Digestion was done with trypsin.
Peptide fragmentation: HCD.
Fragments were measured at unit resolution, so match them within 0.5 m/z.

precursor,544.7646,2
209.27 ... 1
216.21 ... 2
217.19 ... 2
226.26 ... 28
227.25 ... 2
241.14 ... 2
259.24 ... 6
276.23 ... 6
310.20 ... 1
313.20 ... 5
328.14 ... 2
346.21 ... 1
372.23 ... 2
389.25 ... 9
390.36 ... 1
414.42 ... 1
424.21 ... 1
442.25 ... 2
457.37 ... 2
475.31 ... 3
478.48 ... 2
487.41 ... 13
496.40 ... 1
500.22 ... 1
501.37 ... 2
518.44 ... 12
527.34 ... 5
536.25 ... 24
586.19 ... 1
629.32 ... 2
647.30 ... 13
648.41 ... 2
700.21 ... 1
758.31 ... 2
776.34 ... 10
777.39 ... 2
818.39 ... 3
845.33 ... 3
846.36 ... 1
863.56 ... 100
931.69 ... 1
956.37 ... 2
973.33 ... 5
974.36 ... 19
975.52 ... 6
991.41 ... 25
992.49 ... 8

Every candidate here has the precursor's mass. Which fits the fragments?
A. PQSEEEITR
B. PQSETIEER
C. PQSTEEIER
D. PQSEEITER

It's A: PQSEEEITR. Totals of matched b and y ions: 13 for A, 8 for B, 7 for C and 10 for D.

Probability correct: 99%
Ion assignments: 276.23 (y2); 389.25 (y3); 518.44 (y4); 647.30 (y5); 776.34 (y6); 863.56 (y7); 991.41 (y8); 226.26 (b2); 313.20 (b3); 259.24 (y2-NH3); 501.37 (y4-NH3); 845.33 (y7-H2O); 973.33 (y8-H2O); 974.36 (y8-NH3); 487.41 (y8-H2O^2); 390.36 (y3 isotope); 648.41 (y5 isotope); 777.39 (y6 isotope); 975.52 (y8-NH3 isotope); 992.49 (y8 isotope)